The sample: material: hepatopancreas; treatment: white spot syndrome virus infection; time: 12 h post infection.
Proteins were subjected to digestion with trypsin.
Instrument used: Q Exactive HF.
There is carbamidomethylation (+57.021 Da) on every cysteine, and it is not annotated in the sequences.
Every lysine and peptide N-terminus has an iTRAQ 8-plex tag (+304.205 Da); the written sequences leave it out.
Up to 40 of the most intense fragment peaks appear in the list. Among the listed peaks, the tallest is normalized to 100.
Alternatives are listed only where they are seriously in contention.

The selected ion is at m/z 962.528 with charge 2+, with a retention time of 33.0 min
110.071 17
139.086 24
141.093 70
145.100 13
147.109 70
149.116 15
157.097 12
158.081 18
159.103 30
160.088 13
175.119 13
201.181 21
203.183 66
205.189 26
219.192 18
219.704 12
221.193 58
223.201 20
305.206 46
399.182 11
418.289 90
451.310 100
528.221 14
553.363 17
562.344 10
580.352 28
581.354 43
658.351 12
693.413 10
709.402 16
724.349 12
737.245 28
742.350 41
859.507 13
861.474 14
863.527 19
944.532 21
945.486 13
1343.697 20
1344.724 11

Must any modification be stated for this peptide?
No, none to report.

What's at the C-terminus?
Lysine, i.e. K.

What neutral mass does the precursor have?
From (m/z − 1.00728) × 2 we get 1923.041 Da.

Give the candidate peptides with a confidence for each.
1. LYPMHDGLNQK [0.99]

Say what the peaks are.
110.071 = imm. H, 418.289 = b1, 451.310 = y1, 553.363 = a2, 562.344 = y2-NH3, 581.354 = b2, 693.413 = y3, 863.527 = y5, 1343.697 = y9

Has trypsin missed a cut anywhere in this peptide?
No missed sites.